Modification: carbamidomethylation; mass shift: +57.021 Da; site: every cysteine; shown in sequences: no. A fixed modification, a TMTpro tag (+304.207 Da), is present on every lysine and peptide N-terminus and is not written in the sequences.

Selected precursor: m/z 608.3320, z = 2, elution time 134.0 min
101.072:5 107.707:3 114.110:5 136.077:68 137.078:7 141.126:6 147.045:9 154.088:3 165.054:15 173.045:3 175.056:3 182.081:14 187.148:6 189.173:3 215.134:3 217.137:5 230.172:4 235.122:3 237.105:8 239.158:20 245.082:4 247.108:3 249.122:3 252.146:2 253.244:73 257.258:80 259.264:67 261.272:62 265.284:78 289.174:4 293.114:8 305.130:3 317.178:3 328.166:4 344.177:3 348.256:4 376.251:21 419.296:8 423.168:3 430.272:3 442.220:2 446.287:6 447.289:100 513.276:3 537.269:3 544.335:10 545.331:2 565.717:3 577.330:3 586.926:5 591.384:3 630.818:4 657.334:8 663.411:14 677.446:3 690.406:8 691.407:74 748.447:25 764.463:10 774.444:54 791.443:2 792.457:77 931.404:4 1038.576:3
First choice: AAPFTLEY 0.98
Formula: C52[13C]7H87N9[15N]2O16
Mass error: -1.1 ppm
Explained intensity: 44%
Measured neutral mass: 1214.649 Da
Peak annotations: y1 182.081, b1 376.251, b2 447.289, b3 544.335, b4 691.407, b5 792.457, y2-H2O 293.114, b5-H2O 774.444, a1 348.256, a2 419.296, a4 663.411, a5 764.463, int(FT) 249.122, Imm-Y 136.077

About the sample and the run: This one is from Cricetulus griseus. Digestion was done with trypsin. MS used: timsTOF Pro.